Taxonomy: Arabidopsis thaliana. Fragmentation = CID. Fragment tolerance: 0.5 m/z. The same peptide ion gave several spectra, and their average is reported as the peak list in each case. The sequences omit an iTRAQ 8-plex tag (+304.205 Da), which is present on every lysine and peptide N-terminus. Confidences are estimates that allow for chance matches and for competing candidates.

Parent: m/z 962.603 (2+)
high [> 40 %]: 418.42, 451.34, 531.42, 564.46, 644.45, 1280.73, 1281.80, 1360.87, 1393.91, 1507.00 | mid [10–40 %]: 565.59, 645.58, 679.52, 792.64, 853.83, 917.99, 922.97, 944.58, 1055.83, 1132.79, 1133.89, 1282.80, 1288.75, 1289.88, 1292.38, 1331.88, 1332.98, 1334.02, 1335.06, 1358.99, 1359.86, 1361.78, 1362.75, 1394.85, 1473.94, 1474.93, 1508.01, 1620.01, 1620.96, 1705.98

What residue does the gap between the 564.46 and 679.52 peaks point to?
Spacing 115.06 -> aspartate (D), residue mass 115.03.

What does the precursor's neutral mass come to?
M = (m/z − 1.00728) × 2 = 1923.191 Da.

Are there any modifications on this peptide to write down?
No modification to report.

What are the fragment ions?
* 418.42 = b1
* 451.34 = y1
* 531.42 = b2
* 564.46 = y2
* 565.59 = y2 iso1
* 644.45 = b3
* 645.58 = b3 iso1
* 679.52 = y3
* 792.64 = y4
* 1132.79 = b7
* 1133.89 = b7 iso1
* 1280.73 = y8
* 1281.80 = y8 iso1
* 1360.87 = b9
* 1361.78 = b9 iso1
* 1393.91 = y9
* 1394.85 = y9 iso1
* 1473.94 = b10
* 1474.93 = b10 iso1
* 1507.00 = y10
* 1508.01 = y10 iso1

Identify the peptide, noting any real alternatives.
LILPYLDLDIK
Estimated probability: 99%

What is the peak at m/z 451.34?
Peak m/z 451.34 -> y1: the last residue (K), charge 1+.